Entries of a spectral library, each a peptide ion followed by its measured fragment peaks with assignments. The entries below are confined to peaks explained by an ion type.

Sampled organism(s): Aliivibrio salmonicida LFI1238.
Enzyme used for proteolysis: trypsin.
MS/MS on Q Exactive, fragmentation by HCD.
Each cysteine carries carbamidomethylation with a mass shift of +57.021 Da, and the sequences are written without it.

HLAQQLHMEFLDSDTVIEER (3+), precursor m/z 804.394
```
175.119, 32 [y1]
223.155, 85 [a2]
242.150, 11 [QL internal]
251.150, 100 [b2]
269.107, 12 [HM internal]
304.162, 37 [y2]
304.178, 17 [b3-18]
328.162, 12 [AQQ internal]
414.728, 75 [b7^2+]
433.204, 11 [y3]
480.248, 23 [b8^2+]
544.769, 76 [b9^2+]
546.289, 21 [y4]
578.305, 30 [b5]
618.304, 29 [b10^2+]
645.356, 12 [y5]
663.394, 11 [a6]
691.389, 47 [b6]
746.404, 42 [y6]
828.449, 12 [b7]
948.463, 53 [y8]
1063.490, 63 [y9]
1081.017, 18 [y18^2+]
1176.575, 38 [y10]
1323.643, 45 [y11]
1452.685, 33 [y12]
1583.727, 32 [y13]
1720.782, 11 [y14]
```
Conf.: secure

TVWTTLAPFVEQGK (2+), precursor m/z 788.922
```
120.081, 20 [imm F]
129.102, 12 [y1-18]
147.113, 8 [y1]
159.092, 100 [imm W]
173.128, 55 [a2]
201.123, 26 [b2]
204.134, 10 [y2]
215.139, 10 [TL internal]
217.133, 8 [PF-28 internal]
245.128, 15 [PF internal]
260.139, 6 [WT-28 internal]
270.123, 10 [WT-18 internal]
288.134, 14 [WT internal]
314.183, 8 [y3-18]
315.166, 11 [y3-17]
332.193, 16 [y3]
344.197, 10 [PFV internal]
387.202, 9 [b3]
443.225, 11 [y4-18]
461.235, 20 [y4]
473.239, 8 [PFVE internal]
488.249, 6 [b4]
560.304, 12 [y5]
601.298, 8 [PFVEQ internal]
804.424, 87 [y7]
875.462, 44 [y8]
988.546, 17 [y9]
1089.594, 17 [y10]
1190.641, 13 [y11]
```
Conf.: secure

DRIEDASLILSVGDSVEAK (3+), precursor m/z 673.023
```
147.113, 25 [y1]
159.113, 14 [SV-28 internal]
173.092, 15 [EA-28 internal]
187.108, 11 [SV internal]
201.087, 27 [EA internal]
201.123, 29 [y2-17]
215.139, 18 [IE-28 internal]
218.150, 24 [y2]
229.118, 11 [VE internal]
243.134, 22 [IE internal]
245.077, 29 [ED internal]
329.181, 18 [y3-18]
347.192, 14 [y3]
533.294, 17 [y5]
629.288, 14 [b5]
705.341, 62 [y7]
769.346, 28 [b7-18]
787.357, 34 [b7]
804.409, 20 [y8]
872.446, 24 [a8]
891.441, 43 [y9]
900.441, 100 [b8]
985.533, 16 [a9]
1004.526, 19 [y10]
1013.526, 48 [b9]
1195.632, 13 [b11-18]
```
Conf.: secure

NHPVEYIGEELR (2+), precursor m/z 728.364
```
110.071, 29 [imm H]
112.087, 3 [imm R-17]
136.076, 8 [imm Y]
169.133, 12 [PV-28 internal]
175.119, 13 [y1]
197.128, 9 [PV internal]
224.114, 15 [a2]
235.082, 83 [b2-17]
235.119, 2 [HP internal]
249.160, 3 [YI-28 internal]
252.109, 100 [b2]
271.176, 2 [y2-17]
277.154, 3 [YI internal]
288.203, 10 [y2]
326.171, 5 [PVE internal]
349.162, 4 [b3]
489.233, 4 [PVEY internal]
602.811, 3 [y10^2+]
603.311, 9 [y5]
662.337, 5 [y11-18^2+]
716.394, 5 [y6]
719.853, 3 [p-17^2+]
879.457, 8 [y7]
1008.499, 9 [y8]
1107.569, 5 [y9]
1204.621, 50 [y10]
```
Conf.: secure

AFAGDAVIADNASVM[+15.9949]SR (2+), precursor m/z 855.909
```
120.081, 38 [imm F]
175.119, 12 [y1]
191.118, 55 [a2]
219.113, 67 [b2]
244.092, 34 [AGD internal]
262.151, 13 [y2]
290.150, 23 [b3]
315.129, 33 [AGDA internal]
343.160, 14 [GDAV internal]
391.160, 25 [FAGD internal]
409.186, 14 [y3]
414.198, 23 [IADN internal]
444.187, 31 [b5-18]
462.198, 28 [b5]
515.225, 13 [b6-18]
531.290, 12 [y5-64]
533.236, 32 [b6]
595.286, 16 [y5]
632.303, 24 [b7]
716.367, 34 [y7-64]
780.366, 31 [y7]
831.395, 25 [y8-64]
895.393, 36 [y8]
902.432, 87 [y9-64]
966.430, 93 [y9]
1015.516, 100 [y10-64]
1079.514, 100 [y10]
1114.585, 28 [y11-64]
1178.582, 30 [y11]
1185.624, 13 [y12-64]
```
Conf.: secure